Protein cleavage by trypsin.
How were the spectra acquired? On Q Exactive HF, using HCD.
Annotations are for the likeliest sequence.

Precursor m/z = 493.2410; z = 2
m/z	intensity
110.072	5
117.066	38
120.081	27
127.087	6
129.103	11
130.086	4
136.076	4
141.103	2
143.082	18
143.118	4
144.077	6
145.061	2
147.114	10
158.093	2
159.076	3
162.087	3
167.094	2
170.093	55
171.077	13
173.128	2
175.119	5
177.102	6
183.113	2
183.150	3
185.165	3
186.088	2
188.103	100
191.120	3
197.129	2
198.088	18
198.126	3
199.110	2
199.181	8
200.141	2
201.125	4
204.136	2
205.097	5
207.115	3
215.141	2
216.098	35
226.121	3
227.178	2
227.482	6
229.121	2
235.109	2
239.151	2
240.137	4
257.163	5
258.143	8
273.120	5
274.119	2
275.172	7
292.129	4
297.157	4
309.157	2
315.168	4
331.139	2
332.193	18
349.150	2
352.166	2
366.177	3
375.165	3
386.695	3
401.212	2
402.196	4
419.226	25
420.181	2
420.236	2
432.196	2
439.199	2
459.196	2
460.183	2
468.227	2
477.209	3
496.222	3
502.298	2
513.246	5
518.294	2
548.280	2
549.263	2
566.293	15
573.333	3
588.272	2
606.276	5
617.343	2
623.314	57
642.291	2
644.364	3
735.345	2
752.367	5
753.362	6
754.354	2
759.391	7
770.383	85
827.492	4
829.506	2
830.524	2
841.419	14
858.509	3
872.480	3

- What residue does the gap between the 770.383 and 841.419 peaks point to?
  The observed gap, 71.036, agrees with the residue mass of alanine (A), 71.037.

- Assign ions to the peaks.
  a1 (117.07); imm F (120.08); y1-H2O (129.10); y1-NH3 (130.09); b1 (145.06); y1 (147.11); GQ-CO internal (158.09); FG-CO internal (177.10); GQ internal (186.09); a2 (188.10); b2-H2O (198.09); FG internal (205.10); b2 (216.10); FS internal (235.11); y2-H2O (257.16); y2-NH3 (258.14); SGQ internal (273.12); GFS-H2O internal (274.12); y2 (275.17); GFS internal (292.13); y3-NH3 (315.17); y3 (332.19); GFSG internal (349.15); FGF internal (352.17); y4-H2O (401.21); y4-NH3 (402.20); y4 (419.23); FGFS internal (439.20); y5-H2O (548.28); y5-NH3 (549.26); y5 (566.29); y6 (623.31); y7-H2O (752.37); y7-NH3 (753.36); y7 (770.38); y8 (841.42)

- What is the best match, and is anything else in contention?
  [Carbamidomethyl]-SAFGFSGQK (strong)